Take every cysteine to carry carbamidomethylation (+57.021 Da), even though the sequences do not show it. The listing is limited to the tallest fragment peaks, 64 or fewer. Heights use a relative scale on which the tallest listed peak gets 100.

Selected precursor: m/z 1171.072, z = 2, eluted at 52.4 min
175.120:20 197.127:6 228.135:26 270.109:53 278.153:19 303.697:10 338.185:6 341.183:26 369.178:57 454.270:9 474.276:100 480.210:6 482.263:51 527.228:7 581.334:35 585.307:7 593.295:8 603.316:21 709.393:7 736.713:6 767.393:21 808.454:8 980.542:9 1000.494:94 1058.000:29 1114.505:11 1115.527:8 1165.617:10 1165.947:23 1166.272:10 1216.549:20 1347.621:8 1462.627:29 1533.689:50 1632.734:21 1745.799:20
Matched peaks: 197.127 int. PV, 228.135 b2, 270.109 int. PGD, 278.153 y2, 369.178 int. PGDV, 474.276 y4, 480.210 b5-NH3, 482.263 int. PGDVL, 527.228 int. PNWE, 581.334 int. PGDVLV, 585.307 y5-H2O, 603.316 y5, 709.393 b7, 808.454 b8, 1000.494 y8, 1115.527 y9, 1216.549 y10, 1347.621 y11, 1462.627 y12, 1533.689 y13, 1632.734 y14, 1745.799 y15
Best candidate: VQPGDVLVADMTDPNWEPVMK [near certain]
Modified residues: none; Explained intensity: 77%; Cleavages seen: 12 of 20; Order not fixed by the main ion series: V1-Q2, P3-V6, P14-W16, P18-V19, M20-K21

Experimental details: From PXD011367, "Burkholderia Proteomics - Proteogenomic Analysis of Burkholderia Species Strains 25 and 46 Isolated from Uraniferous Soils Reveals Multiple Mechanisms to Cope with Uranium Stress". Source species: Burkholderia sp. H5.7(2011). Conditions of this sample: strain: SRS-46; genome: SAMN08567954; material: cells; treatment: untreated (no uranium); dose: 0 µM uranium; time: 1 day; medium: 4 M medium with 0.04% yeast extract. The digestion used trypsin. Measured on Q Exactive.